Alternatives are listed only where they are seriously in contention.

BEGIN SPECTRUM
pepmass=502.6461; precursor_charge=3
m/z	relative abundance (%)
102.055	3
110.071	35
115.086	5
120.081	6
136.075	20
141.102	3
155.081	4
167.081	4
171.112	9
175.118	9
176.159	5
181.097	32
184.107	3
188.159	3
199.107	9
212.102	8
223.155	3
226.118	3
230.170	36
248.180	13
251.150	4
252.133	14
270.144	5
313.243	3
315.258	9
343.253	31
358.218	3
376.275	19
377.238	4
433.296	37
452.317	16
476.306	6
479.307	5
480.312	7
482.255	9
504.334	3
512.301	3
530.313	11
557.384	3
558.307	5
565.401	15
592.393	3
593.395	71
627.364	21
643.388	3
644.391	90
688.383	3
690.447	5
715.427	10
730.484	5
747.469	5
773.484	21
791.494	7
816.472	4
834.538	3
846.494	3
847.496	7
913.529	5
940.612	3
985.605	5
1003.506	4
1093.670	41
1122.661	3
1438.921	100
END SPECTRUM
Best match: (+229.16)-IHIPTAPNGK(+229.16), probability 99%
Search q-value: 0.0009 | Protein's organism: Nematostella vectensis | Order taken from the database: P7-N8
Annotation:
644.391,y(4)
593.395,b(3)
433.296,y(2)
230.170,tag ion
110.071,Imm-H
181.097,PT-H2O internal
343.253,b(1)
773.484,b(5)-H2O
627.364,y(4)-NH3
376.275,y(1)
452.317,a(2)
565.401,a(3)
252.133,PTA-H2O internal
530.313,y(3)-NH3
715.427,y(5)
315.258,a(1)
199.107,PT internal
171.112,PT-CO internal
212.102,PN internal
791.494,b(5)
480.312,b(2)
913.529,y(7)
270.144,PTA internal
690.447,b(4)
251.150,HI internal
816.472,y(6)
358.218,y(5)(2+)
184.107,PN-CO internal
223.155,HI-CO internal

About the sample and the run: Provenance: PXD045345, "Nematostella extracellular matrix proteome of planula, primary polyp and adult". Sample from Nematostella vectensis. Experimental condition: material: decellularized mesoglea (extracellular matrix). Digestion protease: trypsin. Instrument used: Q Exactive.